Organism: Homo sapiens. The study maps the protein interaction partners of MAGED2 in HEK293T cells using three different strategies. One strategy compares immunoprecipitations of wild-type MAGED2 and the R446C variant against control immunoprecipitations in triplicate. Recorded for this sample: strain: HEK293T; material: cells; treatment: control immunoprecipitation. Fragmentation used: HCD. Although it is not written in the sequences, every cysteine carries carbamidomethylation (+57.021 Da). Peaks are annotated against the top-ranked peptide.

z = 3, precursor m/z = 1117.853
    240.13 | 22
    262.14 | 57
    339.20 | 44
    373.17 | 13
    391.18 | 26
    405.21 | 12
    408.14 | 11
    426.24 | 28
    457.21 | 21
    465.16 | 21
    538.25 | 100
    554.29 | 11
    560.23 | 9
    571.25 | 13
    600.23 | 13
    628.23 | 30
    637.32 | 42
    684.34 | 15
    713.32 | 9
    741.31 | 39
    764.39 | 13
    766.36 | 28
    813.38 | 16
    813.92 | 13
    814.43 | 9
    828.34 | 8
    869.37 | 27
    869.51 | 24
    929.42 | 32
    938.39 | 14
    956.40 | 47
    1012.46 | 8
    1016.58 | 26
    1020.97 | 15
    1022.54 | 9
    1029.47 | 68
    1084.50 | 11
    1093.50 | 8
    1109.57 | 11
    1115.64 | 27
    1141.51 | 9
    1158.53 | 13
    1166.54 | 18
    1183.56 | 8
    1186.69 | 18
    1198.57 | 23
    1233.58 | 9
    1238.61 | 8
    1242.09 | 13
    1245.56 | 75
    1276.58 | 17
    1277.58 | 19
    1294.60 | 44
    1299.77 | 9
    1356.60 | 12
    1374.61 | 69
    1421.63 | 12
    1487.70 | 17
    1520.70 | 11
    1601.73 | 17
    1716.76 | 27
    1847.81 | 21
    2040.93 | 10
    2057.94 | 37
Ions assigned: y2 +KD = 262.14, y3 +E = 391.18, y4 +F = 538.25, y5 +V = 637.32, y6 +E = 766.36, y7 +Y = 929.42, y9 +QT = 1158.53, y10 +S = 1245.56, y11 +E = 1374.61, y12 +L = 1487.70, y13 +N = 1601.73, y14 +D = 1716.76, y15 +M = 1847.81, y17 +PL = 2057.94, y17^2 = 1029.47, y18^2 +Q = 1093.50, y20^2 +PL = 1198.57, y21^2 +S = 1242.09, b4 = 465.16, b5 +Y = 628.23, b6 +L = 741.31, b7 +Q = 869.37, b8 +S = 956.40, b10 +PL = 1166.54, b11 +Q = 1294.60, y3-H2O = 373.17, y8-H2O = 1012.46, y9-NH3 = 1141.51, y9-NH3^2 = 571.25, y11-H2O = 1356.60, y17-NH3^2 = 1020.97, y18-H2O^2 = 1084.50, y21-NH3^2 = 1233.58, b8-H2O = 938.39, b11-H2O = 1276.58, b11-NH3 = 1277.58, a5 = 600.23, a6 = 713.32, int. PLQ = 339.20, int. YLQ = 405.21, int. YED = 408.14, int. LQSP = 426.24, int. PLMD = 457.21, int. PLMDNL = 684.34
Sequences that fit:
  GYEDYLQSPLQPLMDNLESQTYEVFEKD [99%]
Chemical formula: C149H219N33O53S; Calculated mass: 3350.5177 Da; Share of listed intensity explained: 81%; Backbone bonds with an ion: 20 of 27; Protein match: Protein arginine N-methyltransferase 5 (PRMT5, O14744); Neutral mass: 3350.537 Da